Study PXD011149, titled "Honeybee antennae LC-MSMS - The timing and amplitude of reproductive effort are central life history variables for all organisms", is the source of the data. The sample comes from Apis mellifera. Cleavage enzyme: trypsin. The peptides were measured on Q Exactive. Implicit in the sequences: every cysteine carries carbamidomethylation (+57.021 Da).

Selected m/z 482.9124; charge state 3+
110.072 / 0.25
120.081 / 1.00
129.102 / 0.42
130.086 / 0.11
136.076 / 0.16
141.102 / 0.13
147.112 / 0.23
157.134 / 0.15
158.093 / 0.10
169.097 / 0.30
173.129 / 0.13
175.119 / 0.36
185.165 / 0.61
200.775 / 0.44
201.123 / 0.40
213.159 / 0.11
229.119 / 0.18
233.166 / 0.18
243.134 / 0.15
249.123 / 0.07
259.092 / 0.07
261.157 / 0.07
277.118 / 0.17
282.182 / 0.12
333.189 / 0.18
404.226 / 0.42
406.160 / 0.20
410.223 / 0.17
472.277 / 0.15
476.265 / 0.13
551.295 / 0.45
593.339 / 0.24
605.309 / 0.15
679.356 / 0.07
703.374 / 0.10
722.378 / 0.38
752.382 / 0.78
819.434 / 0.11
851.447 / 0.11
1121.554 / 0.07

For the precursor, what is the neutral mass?
1445.715 Da, which is the difference m/z − 1.00728 multiplied by 3.

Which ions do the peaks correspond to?
y(1) +R = 175.12, y(3) +TG = 333.19, y(4) +A = 404.23, y(5) +F = 551.30, y(6) +Q = 679.36, y(10) = 1121.55, b(2) +VE = 229.12, y(1)-NH3 = 158.09, a(2) = 201.12, PAL internal = 282.18, imm. F = 120.08

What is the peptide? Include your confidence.
VEPALEEQFATGR [very strong]

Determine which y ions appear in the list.
y1, y3, y4, y5, y6 and y10.

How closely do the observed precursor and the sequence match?
With a calculated m/z of 482.9123, the error comes to +0.2 ppm.